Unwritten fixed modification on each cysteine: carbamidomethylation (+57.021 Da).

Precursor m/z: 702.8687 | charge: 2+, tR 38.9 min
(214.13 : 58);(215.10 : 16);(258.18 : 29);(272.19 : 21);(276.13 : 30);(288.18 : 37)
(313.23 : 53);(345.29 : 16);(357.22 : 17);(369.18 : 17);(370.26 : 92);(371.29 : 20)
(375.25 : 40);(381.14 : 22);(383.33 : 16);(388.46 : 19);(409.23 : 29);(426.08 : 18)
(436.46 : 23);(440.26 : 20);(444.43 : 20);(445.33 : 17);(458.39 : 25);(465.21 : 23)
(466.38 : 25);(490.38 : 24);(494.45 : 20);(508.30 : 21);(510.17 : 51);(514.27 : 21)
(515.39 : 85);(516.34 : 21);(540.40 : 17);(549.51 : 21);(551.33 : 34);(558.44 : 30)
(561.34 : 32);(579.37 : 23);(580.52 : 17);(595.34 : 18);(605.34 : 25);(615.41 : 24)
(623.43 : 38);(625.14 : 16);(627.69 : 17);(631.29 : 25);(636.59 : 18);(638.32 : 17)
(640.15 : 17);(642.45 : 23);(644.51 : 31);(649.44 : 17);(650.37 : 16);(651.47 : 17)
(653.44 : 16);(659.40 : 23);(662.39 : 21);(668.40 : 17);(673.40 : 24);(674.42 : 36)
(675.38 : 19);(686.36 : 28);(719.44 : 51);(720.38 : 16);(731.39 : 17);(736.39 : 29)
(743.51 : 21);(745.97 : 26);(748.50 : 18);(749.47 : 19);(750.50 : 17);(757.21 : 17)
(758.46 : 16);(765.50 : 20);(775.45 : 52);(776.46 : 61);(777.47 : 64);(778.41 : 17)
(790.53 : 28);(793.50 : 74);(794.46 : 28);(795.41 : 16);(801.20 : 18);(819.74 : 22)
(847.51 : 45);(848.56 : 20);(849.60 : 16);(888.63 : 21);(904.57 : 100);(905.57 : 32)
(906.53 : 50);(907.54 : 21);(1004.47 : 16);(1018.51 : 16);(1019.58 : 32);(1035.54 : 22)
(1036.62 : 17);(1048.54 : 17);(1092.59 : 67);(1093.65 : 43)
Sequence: (+43.01)-GIVGMGGAGFPTAVK (highly likely)
Calculated monoisotopic mass: 1403.7231 Da
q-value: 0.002
Order not fixed by the main ion series: G1-I2, P11-K15
Fragment ions: 214.13 is b2; 313.23 is b3; 370.26 is b4; 371.29 is b4 13C; 515.39 is y5; 516.34 is y5 13C; 558.44 is b6; 615.41 is b7; 662.39 is y6; 668.40 is b8-H2O; 686.36 is b8; 719.44 is y7; 720.38 is y7 13C; 790.53 is y8; 847.51 is y9; 848.56 is y9 13C; 904.57 is y10; 905.57 is y10 13C; 1018.51 is y11-NH3; 1035.54 is y11; 1036.62 is y11 13C; 1092.59 is y12; 1093.65 is y12 13C

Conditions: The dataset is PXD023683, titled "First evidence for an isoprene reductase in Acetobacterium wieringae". Sample conditions: organism: enrichment culture (Acetobacterium wieringae and Comamonas sp.); material: cells; medium: H2/bicarbonate minimal medium; treatment: isoprene; time: 10 days. Proteolysis: trypsin. Run on Orbitrap Fusion Lumos, fragmented with HCD. Fragment masses are of low resolution, good to about 0.5 m/z.